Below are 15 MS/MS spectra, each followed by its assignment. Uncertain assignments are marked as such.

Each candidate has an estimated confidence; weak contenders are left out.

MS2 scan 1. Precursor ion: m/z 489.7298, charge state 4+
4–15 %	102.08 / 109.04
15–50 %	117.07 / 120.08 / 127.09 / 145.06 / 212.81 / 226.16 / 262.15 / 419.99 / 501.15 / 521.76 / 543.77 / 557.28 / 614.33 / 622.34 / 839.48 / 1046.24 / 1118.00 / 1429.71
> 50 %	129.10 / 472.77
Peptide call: not identified

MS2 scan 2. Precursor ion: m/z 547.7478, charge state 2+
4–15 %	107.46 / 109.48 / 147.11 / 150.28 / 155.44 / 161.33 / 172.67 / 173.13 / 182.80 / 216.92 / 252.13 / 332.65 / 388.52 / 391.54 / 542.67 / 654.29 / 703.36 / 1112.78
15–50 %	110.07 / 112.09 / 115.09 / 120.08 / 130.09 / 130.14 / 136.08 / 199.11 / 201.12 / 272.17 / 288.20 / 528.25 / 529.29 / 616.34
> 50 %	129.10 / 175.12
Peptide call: no confident match

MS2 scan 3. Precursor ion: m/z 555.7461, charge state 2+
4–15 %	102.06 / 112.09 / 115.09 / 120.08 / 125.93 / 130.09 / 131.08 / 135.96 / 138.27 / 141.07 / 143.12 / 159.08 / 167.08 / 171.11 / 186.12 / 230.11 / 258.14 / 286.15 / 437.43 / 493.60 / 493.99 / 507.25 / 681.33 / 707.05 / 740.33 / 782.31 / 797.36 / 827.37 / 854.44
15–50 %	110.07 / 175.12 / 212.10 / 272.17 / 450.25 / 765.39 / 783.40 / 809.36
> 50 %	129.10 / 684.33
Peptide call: none found

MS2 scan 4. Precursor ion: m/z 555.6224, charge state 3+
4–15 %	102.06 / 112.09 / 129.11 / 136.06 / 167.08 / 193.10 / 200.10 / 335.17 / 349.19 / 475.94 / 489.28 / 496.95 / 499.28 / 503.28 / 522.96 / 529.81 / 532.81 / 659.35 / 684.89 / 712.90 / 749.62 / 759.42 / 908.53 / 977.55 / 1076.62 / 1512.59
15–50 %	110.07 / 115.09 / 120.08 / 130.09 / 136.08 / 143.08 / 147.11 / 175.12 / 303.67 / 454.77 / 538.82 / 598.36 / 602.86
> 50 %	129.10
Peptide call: AAGYKVS(ph)PGRPPGSIK (0.99)
PTMs: phosphorylation on S7 | Formula: C71H118N21O23P | Bonds covered: 5 of 15 | Stretches of unproven order: Y4-S7, P8-R10, P11-I15
Annotation: 129.10: y(1)-H2O, 115.09: a(2), 130.09: y(1)-NH3, 147.11: y(1), 136.08: imm Y, 454.77: y(9)++, 598.36: y(6), 143.08: b(2), 602.86: y(12)-H3PO4++, 538.82: y(11)-H3PO4++, 908.53: y(9), 712.90: y(14)-H3PO4++, 489.28: y(10)-H3PO4++, 522.96: parent-H3PO4+++, 1076.62: y(11)-H3PO4, 200.10: b(3), 112.09: imm R-NH3, 977.55: y(10)-H3PO4, 349.19: GYK internal, 659.35: b(7)-H3PO4

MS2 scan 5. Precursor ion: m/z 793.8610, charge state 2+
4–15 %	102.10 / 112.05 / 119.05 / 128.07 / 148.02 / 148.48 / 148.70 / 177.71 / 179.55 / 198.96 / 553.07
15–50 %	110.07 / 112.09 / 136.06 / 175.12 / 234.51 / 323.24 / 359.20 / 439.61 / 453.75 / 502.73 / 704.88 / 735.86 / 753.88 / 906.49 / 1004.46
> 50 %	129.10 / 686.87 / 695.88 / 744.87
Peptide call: no confident match

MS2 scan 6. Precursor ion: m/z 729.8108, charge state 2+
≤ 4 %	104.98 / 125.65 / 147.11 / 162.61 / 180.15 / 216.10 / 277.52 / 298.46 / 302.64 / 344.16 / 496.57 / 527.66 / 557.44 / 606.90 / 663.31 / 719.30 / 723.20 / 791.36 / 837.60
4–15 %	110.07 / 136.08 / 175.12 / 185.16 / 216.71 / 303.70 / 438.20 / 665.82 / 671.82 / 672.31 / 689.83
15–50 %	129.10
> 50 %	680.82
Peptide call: no reliable match

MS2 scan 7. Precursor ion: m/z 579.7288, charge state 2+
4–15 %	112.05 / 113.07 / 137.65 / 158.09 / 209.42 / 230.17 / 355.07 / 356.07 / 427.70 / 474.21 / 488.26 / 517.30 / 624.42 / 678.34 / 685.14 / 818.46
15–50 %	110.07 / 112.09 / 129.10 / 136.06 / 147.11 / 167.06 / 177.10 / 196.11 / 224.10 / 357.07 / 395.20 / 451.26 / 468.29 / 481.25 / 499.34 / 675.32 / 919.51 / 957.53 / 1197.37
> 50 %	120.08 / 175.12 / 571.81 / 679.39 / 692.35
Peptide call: no peptide assigned

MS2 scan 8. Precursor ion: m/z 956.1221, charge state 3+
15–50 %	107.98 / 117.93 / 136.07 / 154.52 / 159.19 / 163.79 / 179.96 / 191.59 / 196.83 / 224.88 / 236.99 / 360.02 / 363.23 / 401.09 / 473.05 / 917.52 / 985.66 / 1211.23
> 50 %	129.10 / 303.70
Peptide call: none found

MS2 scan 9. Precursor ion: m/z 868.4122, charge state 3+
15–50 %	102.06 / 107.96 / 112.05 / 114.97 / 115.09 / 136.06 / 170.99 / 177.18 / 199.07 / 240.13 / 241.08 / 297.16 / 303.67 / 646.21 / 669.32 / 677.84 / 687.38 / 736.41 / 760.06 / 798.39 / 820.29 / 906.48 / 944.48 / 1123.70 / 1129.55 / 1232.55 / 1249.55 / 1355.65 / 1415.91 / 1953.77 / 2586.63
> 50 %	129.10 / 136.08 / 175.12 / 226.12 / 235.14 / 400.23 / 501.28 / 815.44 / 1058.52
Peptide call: no peptide assigned

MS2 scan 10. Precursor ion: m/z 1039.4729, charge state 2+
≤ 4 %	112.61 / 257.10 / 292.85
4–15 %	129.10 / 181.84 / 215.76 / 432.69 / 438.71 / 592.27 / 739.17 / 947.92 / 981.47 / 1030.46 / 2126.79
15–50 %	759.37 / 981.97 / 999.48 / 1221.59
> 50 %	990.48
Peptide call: unidentified

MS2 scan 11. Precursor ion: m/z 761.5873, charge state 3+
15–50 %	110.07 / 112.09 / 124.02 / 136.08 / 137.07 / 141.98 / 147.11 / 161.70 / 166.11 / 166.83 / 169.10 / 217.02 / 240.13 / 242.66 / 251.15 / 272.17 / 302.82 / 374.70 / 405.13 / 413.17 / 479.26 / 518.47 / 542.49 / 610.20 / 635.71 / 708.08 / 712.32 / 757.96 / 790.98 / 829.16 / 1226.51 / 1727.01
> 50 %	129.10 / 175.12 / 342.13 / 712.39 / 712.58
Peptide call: not identified

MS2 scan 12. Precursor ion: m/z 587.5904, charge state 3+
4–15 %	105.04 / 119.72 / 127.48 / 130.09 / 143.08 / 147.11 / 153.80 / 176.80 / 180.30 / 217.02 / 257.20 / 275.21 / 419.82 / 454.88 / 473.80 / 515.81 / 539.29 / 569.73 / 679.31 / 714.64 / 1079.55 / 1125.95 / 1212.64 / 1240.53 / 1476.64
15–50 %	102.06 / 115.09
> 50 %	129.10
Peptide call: no reliable match

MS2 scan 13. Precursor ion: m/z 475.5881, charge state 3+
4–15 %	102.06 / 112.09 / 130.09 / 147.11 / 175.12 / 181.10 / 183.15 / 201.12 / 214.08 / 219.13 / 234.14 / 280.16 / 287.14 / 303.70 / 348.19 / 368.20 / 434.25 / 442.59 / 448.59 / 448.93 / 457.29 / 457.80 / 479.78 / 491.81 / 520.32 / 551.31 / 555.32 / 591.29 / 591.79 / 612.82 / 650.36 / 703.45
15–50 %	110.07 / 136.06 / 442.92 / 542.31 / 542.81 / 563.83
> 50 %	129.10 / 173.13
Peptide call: SLSGS(ph)PLKVKNSK (0.98)
PTMs: phosphorylation on S5 | Formula: C58H106N17O22P | Bonds covered: 6 of 12 | Stretches of unproven order: S1-L2, S3-S5, P6-L7, K8-K10
Annotation: 129.10: y(1)-H2O, 173.13: a(2), 563.83: y(11)-H3PO4++, 491.81: y(9)-H3PO4++, 201.12: b(2), 130.09: y(1)-NH3, 147.11: y(1), 703.45: y(6), 457.29: y(8)++, 520.32: y(10)-H3PO4++, 348.19: y(3), 612.82: y(11)++, 234.14: y(2)

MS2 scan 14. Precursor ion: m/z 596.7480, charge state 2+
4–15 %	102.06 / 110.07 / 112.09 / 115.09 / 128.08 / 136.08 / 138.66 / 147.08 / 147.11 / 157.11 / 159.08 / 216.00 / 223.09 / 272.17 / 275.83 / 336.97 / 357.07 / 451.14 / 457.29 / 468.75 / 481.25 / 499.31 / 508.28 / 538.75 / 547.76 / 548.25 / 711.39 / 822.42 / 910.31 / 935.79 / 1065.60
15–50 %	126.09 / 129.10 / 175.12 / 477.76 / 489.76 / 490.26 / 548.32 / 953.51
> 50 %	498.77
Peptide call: unidentified

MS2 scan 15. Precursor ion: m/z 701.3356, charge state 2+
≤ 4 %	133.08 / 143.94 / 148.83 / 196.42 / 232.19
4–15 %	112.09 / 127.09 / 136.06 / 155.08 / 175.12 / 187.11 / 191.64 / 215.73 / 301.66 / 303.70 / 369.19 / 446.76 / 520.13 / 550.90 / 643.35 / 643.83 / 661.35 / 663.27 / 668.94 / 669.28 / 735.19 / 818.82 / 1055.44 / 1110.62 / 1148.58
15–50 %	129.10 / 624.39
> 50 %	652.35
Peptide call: no reliable match

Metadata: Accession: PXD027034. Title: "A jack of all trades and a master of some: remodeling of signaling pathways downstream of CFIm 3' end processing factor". Taxonomy: Homo sapiens. What were the spectra measured on? Q Exactive HF.